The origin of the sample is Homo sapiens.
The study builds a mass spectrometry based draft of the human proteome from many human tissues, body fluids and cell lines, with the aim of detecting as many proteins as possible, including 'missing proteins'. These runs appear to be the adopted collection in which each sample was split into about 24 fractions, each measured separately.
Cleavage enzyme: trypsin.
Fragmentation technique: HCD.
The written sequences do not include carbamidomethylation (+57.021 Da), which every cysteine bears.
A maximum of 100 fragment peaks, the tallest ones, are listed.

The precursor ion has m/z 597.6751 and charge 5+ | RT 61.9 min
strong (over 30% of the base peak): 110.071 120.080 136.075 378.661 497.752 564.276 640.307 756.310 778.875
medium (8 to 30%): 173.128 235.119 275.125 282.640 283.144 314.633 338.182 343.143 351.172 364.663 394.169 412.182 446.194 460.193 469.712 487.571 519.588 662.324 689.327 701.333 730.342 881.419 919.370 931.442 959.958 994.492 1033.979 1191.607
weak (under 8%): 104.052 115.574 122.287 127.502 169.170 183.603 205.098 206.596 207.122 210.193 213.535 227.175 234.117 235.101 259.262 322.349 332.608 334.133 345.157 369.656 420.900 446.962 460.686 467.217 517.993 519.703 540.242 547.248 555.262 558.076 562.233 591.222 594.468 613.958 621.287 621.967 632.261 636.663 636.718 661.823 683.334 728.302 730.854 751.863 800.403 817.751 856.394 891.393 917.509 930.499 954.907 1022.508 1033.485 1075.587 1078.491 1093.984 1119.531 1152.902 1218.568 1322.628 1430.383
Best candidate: HHHTDGAYFGTGFPHMLFMVHPEYR [99%]
Precursor error: -1.5 ppm; Matched intensity: 66%; Backbone bonds with an ion: 18 of 24; Protein: Casein kinase II subunit beta (CSNK2B, P67870); Protein positions: 151-175; Taxon: Homo sapiens; Stretches of unproven order: T4-D5, T11-F13, L17-F18, Y24-R25
Annotation:
* 564.276 = y4+
* 136.075 = Y immonium
* 110.071 = H immonium
* 120.080 = F immonium
* 378.661 = b7++
* 778.875 = y12++
* 756.310 = b7+
* 640.307 = y16+++
* 343.143 = b6++
* 701.333 = y5+
* 519.588 = y12+++
* 959.958 = y16++
* 460.193 = b8++
* 919.370 = b8+
* 275.125 = b2+
* 351.172 = y5++
* 314.633 = b5++
* 931.442 = y7+
* 689.327 = y17+++
* 282.640 = y4++
* 1033.979 = y17++ iso1
* 1191.607 = y9+
* 235.119 = internal-PH
* 394.169 = b3-H2O+
* 338.182 = y2+
* 412.182 = b3+
* 730.342 = y11++
* 662.324 = y10++ iso1
* 661.823 = y10++
* 1322.628 = y10+
* 562.233 = b10++
* 1033.485 = y17++
* 104.052 = M immonium
* 800.403 = y6+
* 683.334 = y5-H2O+
* 205.098 = internal-FG
* 369.656 = b7-H2O++
* 207.122 = internal-PH-CO
* 206.596 = b3++
* 547.248 = y4-NH3+
* 467.217 = y3+
* 632.261 = b12-H2O++
* 234.117 = y3++
* 334.133 = b6-H2O++